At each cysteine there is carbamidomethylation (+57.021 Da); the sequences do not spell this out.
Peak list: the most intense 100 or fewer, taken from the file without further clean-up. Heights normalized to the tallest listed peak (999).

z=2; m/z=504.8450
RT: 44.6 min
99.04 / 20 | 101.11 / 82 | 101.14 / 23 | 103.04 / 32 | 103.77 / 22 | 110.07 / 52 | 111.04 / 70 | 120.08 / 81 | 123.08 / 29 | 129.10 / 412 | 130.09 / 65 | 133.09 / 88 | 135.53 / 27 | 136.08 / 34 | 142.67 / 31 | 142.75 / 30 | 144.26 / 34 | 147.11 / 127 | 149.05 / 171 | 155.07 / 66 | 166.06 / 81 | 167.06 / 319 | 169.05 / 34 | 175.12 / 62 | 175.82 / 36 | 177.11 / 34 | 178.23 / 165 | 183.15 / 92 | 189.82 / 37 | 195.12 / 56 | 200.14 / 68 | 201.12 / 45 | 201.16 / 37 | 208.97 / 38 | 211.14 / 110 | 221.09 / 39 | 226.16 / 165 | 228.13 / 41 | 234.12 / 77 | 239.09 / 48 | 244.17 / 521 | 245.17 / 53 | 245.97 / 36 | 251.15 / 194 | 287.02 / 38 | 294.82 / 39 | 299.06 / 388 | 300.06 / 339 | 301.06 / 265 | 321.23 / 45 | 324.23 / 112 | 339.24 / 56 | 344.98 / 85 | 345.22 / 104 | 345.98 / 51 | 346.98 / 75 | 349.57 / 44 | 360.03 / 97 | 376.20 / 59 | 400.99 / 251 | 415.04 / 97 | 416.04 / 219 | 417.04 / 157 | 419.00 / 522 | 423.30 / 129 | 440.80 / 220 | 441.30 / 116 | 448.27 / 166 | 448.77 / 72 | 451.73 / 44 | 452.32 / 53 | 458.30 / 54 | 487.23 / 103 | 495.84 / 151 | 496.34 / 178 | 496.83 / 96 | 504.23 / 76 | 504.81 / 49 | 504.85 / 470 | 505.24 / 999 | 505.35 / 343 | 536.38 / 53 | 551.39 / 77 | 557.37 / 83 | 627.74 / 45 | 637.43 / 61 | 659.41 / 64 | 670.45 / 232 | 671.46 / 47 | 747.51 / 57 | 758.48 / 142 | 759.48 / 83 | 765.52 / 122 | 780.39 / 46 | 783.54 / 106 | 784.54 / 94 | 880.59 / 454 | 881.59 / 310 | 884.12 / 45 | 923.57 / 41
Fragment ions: 101.11 a1, 129.10 y1-H2O, 130.09 y1-NH3, 147.11 y1, 226.16 b2, 244.17 y2, 245.17 y2 M+1, 321.23 b3-H2O, 324.23 b6-NH3^2, 339.24 b3, 345.22 y3, 423.30 internal PLIV, 440.80 y8^2, 441.30 y8^2 M+1, 452.32 b4, 458.30 y4, 495.84 precursor-H2O^2, 496.34 precursor-NH3^2, 496.83 precursor-NH3^2 M+1, 504.85 precursor^2, 505.35 precursor^2 M+1, 536.38 internal PLIVI, 551.39 b5, 557.37 y5, 637.43 internal PLIVIT, 670.45 y6, 671.46 y6 M+1, 747.51 b7-H2O, 765.52 b7, 783.54 y7, 784.54 y7 M+1, 880.59 y8, 881.59 y8 M+1
Assignment: KPLIVITPK (confidence 0.99)
Share of listed intensity explained: 42%
Bonds covered: 8 of 8
Protein: 2-oxoglutarate dehydrogenase E1 component, putative (PBANKA_0710100, A0A509AHD6)
Protein positions: 847-855
Taxon: Plasmodium berghei

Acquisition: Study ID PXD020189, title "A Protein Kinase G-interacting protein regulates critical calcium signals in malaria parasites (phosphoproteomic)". The sample was prepared from Plasmodium berghei ANKA. Sample conditions: strain: ANKA. Digestion enzyme: trypsin. MS/MS acquired on Orbitrap Fusion Lumos.